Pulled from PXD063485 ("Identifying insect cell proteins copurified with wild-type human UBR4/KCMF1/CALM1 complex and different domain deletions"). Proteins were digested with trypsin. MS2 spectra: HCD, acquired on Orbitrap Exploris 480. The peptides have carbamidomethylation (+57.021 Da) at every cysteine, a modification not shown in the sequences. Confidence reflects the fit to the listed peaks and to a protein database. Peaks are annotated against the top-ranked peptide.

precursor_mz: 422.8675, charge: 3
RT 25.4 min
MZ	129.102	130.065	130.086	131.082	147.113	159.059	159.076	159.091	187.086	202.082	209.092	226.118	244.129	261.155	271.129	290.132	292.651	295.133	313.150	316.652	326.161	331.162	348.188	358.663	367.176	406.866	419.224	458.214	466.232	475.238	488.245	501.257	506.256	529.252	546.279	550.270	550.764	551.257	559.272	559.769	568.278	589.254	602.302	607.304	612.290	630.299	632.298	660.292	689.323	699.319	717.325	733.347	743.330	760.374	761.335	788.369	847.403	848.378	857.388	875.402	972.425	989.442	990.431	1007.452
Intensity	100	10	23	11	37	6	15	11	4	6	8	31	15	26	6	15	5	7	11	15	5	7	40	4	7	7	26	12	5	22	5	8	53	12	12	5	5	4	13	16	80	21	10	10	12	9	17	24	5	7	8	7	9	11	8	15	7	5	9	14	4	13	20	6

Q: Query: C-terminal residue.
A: Lysine (K)

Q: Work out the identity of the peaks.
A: 147.113: y1; 261.155: y2; 131.082: y2^2; 348.188: y3; 419.224: y4; 506.256: y5; 607.304: y6; 475.238: y9^2; 568.278: y10^2; 589.254: b4; 295.133: b4^2; 660.292: b5; 761.335: b6; 848.378: b7; 129.102: y1-H2O; 130.086: y1-NH3; 244.129: y2-NH3; 331.162: y3-NH3; 488.245: y5-H2O; 466.232: y9-H2O^2; 559.272: y10-H2O^2; 559.769: y10-NH3^2; 743.330: b6-H2O; 290.132: a2; 632.298: a5; 733.347: a6; 159.076: SA internal; 202.082: SN internal; 458.214: WRD internal; 529.252: WRDA internal; 159.091: imm(W)

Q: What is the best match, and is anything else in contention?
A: MWRDATSASNK
Match confidence: very strong, 99%

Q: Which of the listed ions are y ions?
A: y1, y2, y3, y4, y5, y6, y9 and y10.

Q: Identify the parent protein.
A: Coatomer subunit beta' (LOC113504086, A0A7E5WNS7), residues 789 to 799.

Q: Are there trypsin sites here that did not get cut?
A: Missed cleavage count: 1; located after R3.

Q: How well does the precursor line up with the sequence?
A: Error in ppm: -1.3 (calculated m/z 422.8680).